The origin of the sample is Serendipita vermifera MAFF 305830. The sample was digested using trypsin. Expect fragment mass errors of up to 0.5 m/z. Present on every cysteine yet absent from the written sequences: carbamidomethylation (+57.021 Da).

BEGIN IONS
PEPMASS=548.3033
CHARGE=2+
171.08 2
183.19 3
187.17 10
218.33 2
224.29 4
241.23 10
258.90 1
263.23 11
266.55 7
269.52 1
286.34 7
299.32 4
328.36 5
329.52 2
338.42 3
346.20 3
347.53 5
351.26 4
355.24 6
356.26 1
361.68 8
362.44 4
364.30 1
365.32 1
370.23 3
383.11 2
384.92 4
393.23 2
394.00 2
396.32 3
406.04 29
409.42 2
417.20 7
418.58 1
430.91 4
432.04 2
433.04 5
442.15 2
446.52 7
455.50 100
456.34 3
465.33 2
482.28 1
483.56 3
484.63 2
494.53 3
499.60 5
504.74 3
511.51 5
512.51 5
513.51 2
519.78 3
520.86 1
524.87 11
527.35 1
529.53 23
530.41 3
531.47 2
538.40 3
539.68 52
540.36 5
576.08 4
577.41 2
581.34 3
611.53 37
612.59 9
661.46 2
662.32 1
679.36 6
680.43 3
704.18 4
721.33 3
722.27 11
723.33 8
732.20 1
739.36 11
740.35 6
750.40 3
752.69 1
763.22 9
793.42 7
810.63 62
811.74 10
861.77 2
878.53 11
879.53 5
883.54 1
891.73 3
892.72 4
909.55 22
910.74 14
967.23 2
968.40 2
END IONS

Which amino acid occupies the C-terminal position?
The residue is lysine (K).

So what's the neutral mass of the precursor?
With 1.00728 as the proton mass, (m/z − 1.00728) × 2 = 1094.592 Da.

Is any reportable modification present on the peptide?
No modifications to list.

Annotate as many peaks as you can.
y2 218.33
y3 346.20
y4 417.20
y6 611.53
y7 739.36
y8 810.63
y8^2 406.04
y9 909.55
y9^2 455.50
b2 187.17
b3 286.34
b7 679.36
b8 750.40
b9 878.53
y3-18 328.36
y8-17 793.42
b7-18 661.46
prec-18^2 539.68
y6 M+1 612.59
b7 M+1 680.43
y7 M+1 740.35
y8 M+1 811.74
b9 M+1 879.53
y9 M+1 910.74

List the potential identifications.
1. SVVAQGHAQAK	high, 99%